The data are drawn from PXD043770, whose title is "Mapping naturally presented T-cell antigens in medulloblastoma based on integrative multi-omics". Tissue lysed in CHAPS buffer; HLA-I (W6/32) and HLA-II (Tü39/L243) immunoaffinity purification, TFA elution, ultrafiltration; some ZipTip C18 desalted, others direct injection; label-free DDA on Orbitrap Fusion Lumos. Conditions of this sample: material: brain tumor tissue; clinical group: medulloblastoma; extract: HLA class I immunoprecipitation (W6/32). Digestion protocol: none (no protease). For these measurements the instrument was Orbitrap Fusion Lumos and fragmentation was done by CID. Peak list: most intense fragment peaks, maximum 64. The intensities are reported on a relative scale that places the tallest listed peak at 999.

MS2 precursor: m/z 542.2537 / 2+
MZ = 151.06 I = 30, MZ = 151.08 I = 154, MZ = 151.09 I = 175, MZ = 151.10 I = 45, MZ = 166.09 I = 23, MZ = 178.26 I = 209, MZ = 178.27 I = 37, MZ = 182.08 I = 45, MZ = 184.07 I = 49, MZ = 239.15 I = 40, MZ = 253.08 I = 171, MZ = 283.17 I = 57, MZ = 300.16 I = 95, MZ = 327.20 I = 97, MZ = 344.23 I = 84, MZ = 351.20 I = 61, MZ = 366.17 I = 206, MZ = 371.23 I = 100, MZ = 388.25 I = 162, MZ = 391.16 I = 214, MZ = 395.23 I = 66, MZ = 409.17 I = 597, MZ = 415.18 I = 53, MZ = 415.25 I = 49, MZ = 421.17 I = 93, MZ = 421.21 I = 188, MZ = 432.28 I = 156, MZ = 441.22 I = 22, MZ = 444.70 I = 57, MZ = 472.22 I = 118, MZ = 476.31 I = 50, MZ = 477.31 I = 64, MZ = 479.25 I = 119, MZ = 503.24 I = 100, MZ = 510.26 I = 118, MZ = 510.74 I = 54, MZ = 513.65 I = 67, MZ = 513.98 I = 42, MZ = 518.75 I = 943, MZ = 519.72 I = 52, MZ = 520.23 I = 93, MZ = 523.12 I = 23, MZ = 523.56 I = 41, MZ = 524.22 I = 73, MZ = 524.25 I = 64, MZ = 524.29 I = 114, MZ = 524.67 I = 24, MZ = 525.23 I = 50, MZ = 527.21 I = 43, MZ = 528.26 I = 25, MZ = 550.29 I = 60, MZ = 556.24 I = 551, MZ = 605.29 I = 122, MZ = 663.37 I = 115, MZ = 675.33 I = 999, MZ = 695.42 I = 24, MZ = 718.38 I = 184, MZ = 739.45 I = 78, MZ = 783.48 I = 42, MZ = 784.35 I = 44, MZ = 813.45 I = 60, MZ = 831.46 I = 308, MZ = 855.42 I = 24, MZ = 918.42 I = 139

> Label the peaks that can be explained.
166.09 (y1) | 409.17 (y4) | 556.24 (y5) | 784.35 (y7) | 300.16 (b3) | 415.18 (b4) | 528.26 (b5) | 675.33 (b6) | 918.42 (b9) | 391.16 (y4-H2O) | 510.26 (b5-H2O)

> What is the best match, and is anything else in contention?
AEVDLFGDAF 0.99

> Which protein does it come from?
Clathrin coat assembly protein AP180 (SNAP91, O60641), residues 435 to 444.

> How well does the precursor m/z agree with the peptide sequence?
The m/z should be 542.2533 in theory, so the error is +0.7 ppm.

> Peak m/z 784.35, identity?
Ion: y7. m/z: 784.35. Corresponds to the last 7 residues (DLFGDAF), charge 1+.

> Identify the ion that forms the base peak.
The signal at m/z 675.33 is annotated b6: the first 6 residues (AEVDLF), charge 1+.